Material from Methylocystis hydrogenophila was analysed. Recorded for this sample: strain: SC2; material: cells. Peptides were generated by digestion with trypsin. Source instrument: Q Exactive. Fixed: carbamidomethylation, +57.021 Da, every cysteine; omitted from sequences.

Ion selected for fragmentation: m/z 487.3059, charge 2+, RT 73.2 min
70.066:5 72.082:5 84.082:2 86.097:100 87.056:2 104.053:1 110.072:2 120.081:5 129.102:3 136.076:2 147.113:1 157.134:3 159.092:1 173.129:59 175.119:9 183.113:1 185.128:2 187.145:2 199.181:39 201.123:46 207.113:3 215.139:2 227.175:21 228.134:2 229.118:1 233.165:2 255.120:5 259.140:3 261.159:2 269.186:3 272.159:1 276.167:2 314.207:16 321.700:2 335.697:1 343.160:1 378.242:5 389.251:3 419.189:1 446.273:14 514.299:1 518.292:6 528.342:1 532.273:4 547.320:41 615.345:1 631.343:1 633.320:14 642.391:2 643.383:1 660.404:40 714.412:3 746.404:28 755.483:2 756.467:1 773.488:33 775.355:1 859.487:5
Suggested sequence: SLLLTGLTR (0.99)
Theoretical neutral mass: 972.5968 Da; Precursor error: +0.5 ppm; Order taken from the database: S1-L2
Annotation:
- 86.097: Imm-L/I
- 173.129: a(2)+
- 175.119: y(1)+
- 183.113: b(2)-H2O+
- 187.145: int(LT-CO)
- 199.181: int(LL-CO)
- 201.123: b(2)+
- 215.139: int(LT)
- 227.175: int(LL)
- 259.140: y(2)-NH3+
- 272.159: int(LTG)
- 276.167: y(2)+
- 314.207: b(3)+
- 321.700: y(6)-H2O++
- 378.242: y(7)-H2O++
- 389.251: y(3)+
- 446.273: y(4)+
- 528.342: b(5)+
- 547.320: y(5)+
- 642.391: y(6)-H2O+
- 643.383: y(6)-NH3+
- 660.404: y(6)+
- 755.483: y(7)-H2O+
- 756.467: y(7)-NH3+
- 773.488: y(7)+